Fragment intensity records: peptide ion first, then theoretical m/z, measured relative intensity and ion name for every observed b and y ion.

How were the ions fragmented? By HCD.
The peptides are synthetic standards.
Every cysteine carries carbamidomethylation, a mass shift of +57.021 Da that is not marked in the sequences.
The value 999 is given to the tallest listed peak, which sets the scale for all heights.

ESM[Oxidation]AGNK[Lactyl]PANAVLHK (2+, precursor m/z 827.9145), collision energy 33
(147.1128,50) (y1)
(217.0819,23) (b2)
(284.1717,215) (y2)
(364.1173,105) (b3)
(397.2558,201) (y3)
(425.2507,32) (y8++)
(496.3242,96) (y4)
(525.3087,28) (y9++)
(567.3613,75) (y5)
(606.2188,37) (b6)
(681.4042,77) (y6)
(752.4413,59) (y7)
(763.3932,47) (y14++)
(806.3349,66) (b7)
(849.4941,999) (y8)
(1049.6102,194) (y9)
(1163.6531,151) (y10)
(1220.6746,241) (y11)
(1291.7117,142) (y12)

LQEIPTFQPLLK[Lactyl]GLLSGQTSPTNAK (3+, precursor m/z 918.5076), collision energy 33
(147.1128,120) (y1)
(218.1499,91) (y2)
(242.1499,693) (b2)
(332.1928,106) (y3)
(371.1925,999) (b3)
(433.2405,48) (y4)
(484.2766,239) (b4)
(530.2933,691) (y5)
(617.3253,297) (y6)
(718.3730,270) (y7)
(846.4316,85) (y8)
(903.4531,421) (y9)
(957.5040,194) (b8)
(990.4850,740) (y10)
(1103.5691,451) (y11)
(1167.6409,86) (b10)
(1273.6747,411) (y13)
(1280.7249,60) (b11)
(1473.7908,199) (y14)
(1537.8624,49) (b13)
(1586.8748,51) (y15)
(1797.0116,66) (y17)

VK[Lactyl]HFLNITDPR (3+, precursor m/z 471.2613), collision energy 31
(136.5895,1) (y2++)
(175.1190,345) (y1)
(219.1290,19) (b3++)
(244.6268,2) (y4++)
(272.1717,999) (y2)
(292.6632,15) (b4++)
(300.1918,27) (b2)
(349.2052,3) (b5++)
(358.1903,37) (y6++)
(387.1987,22) (y3)
(406.2267,64) (b6++)
(437.2507,150) (b3)
(462.7687,17) (b7++)
(488.2463,61) (y4)
(570.8060,12) (b9++)
(584.3191,92) (b4)
(601.3304,64) (y5)
(656.8541,5) (y10++)
(697.4032,40) (b5)
(715.3734,80) (y6)
(811.4461,110) (b6)
(828.4574,4) (y7)
(924.5302,16) (b7)
(975.5258,5) (y8)
(1140.6047,6) (b9)

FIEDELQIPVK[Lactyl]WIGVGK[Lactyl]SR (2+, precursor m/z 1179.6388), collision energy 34
(175.1190,123) (y1)
(261.1598,110) (b2)
(262.1510,80) (y2)
(505.2293,57) (b4)
(519.2885,141) (y4)
(634.2719,53) (b5)
(675.3784,158) (y6)
(747.3560,55) (b6)
(788.4625,61) (y7)
(875.4146,66) (b7)
(974.5418,93) (y8)
(1370.7791,999) (y11)
(1483.8632,160) (y12)
(1611.9218,65) (y13)

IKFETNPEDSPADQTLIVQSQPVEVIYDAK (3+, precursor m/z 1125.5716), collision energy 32
(147.1128,41) (y1)
(218.1499,228) (y2)
(242.1863,42) (b2)
(305.1658,7) (y5++)
(333.1768,83) (y3)
(389.2547,18) (b3)
(496.2402,413) (y4)
(609.3243,328) (y5)
(619.3450,102) (b5)
(708.3926,85) (y6)
(722.8332,50) (b13++)
(733.3879,156) (b6)
(738.3907,25) (y13++)
(786.8625,37) (b14++)
(837.3863,164) (b15++)
(837.4352,94) (y7)
(893.9283,207) (b16++)
(950.4703,149) (b17++)
(959.4833,37) (b8)
(1000.0046,80) (b18++)
(1033.5564,999) (y9)
(1064.0338,56) (b19++)
(1074.5103,35) (b9)
(1107.5499,102) (b20++)
(1161.5422,45) (b10)
(1161.6150,177) (y10)
(1171.5791,36) (b21++)
(1248.6471,625) (y11)
(1329.6321,57) (b12)
(1376.7056,386) (y12)
(1444.6591,18) (b13)
(1475.7740,247) (y13)
(1588.8582,100) (y14)
(1673.7654,5) (b15)
(1786.8494,9) (b16)
(1899.9335,9) (b17)

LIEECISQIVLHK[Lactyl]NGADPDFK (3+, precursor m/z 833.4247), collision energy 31
(147.1128,179) (y1)
(227.1754,522) (b2)
(294.1812,629) (y2)
(356.2180,126) (b3)
(409.2082,38) (y3)
(485.2606,68) (b4)
(506.2609,999) (y4)
(600.7858,72) (y10++)
(621.2878,74) (y5)
(657.3279,67) (y11++)
(692.3250,5) (y6)
(706.8621,37) (y12++)
(749.3464,42) (y7)
(758.3753,7) (b6)
(763.4041,60) (y13++)
(827.4334,46) (y14++)
(863.3893,100) (y8)
(870.9494,355) (y15++)
(903.9745,5) (b15++)
(927.4915,96) (y16++)
(1063.5055,150) (y9)
(1103.0464,2) (b19++)
(1193.0914,9) (y20++)
(1200.5643,167) (y10)
(1313.6484,115) (y11)
(1412.7168,57) (y12)
(1525.8009,15) (y13)
(1653.8595,15) (y14)
(1740.8915,22) (y15)

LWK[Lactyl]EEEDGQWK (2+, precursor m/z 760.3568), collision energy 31
(147.1128,241) (y1)
(300.1707,544) (b2)
(333.1921,394) (y2)
(446.1958,22) (y7++)
(461.2507,45) (y3)
(500.2867,501) (b3)
(518.2722,469) (y4)
(610.7751,292) (y9++)
(629.3293,80) (b4)
(633.2991,247) (y5)
(703.8148,52) (y10++)
(758.3719,23) (b5)
(762.3417,265) (y6)
(887.4146,8) (b6)
(891.3843,479) (y7)
(1020.4269,904) (y8)
(1187.5215,11) (b9)
(1220.5430,999) (y9)
(1406.6223,11) (y10)

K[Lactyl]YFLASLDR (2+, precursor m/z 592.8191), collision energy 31
(175.1190,273) (y1)
(290.1459,34) (y2)
(337.6952,5) (y6++)
(348.1918,3) (b5++)
(364.1867,273) (b2)
(403.2299,43) (y3)
(411.2294,17) (y7++)
(448.2498,9) (b7++)
(490.2620,146) (y4)
(511.2551,297) (b3)
(561.2991,418) (y5)
(624.3392,17) (b4)
(674.3832,435) (y6)
(695.3763,15) (b5)
(821.4516,999) (y7)
(895.4924,2) (b7)
(984.5149,256) (y8)

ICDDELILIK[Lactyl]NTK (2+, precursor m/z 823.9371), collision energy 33
(147.1128,81) (y1)
(248.1605,114) (y2)
(362.2034,482) (y3)
(451.2895,20) (y7++)
(562.3195,999) (y4)
(675.4036,581) (y5)
(788.4876,949) (y6)
(901.5717,614) (y7)
(1014.6558,292) (y8)
(1143.6984,124) (y9)
(1258.7253,141) (y10)
(1373.7522,340) (y11)